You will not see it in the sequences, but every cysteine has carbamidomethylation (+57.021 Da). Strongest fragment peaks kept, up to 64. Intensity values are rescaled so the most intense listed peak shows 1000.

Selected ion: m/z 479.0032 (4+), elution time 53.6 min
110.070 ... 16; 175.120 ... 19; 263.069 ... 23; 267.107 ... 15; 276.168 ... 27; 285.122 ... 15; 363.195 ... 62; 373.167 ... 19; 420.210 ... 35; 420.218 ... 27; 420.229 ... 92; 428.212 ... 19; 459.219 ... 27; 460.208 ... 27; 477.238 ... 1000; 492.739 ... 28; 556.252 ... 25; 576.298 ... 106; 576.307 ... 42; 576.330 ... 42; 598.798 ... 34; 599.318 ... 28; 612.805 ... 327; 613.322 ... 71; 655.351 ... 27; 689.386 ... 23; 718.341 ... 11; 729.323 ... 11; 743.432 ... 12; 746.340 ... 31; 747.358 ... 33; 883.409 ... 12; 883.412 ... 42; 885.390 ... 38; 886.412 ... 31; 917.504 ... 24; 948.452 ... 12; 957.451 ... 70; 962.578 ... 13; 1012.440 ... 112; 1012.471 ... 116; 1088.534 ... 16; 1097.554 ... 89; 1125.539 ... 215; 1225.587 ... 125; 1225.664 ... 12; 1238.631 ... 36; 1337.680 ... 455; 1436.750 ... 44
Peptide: M[Oxidation]DKNQIHEIVLVGGSTR [almost certain, 99%]
Modifications: oxidation on M1
Formula: C80H137N25O27S
Precursor error: +0.0 ppm
Intensity explained: 67%
Cleavages seen: 12 of 16
Labelled peaks:
- 110.070: imm(H)
- 175.120: y1
- 263.069: b2
- 267.107: internal-HE
- 276.168: y2
- 363.195: y3
- 420.218: y4
- 460.208: y5-NH3
- 477.238: y5
- 576.307: y6
- 612.805: b10^2+
- 689.386: y7
- 729.323: b6-NH3
- 746.340: b6
- 883.409: b7
- 948.452: b8-CH4SO
- 1012.440: b8
- 1125.539: b9
- 1337.680: b11
- 1436.750: b12

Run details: The sample originates from Fasciola hepatica. Conditions of this sample: material: extracellular vesicles from excretory-secretory products; time: adult stage, 5 h culture; extract: gravity flow dialysis isolation. The digestion used trypsin.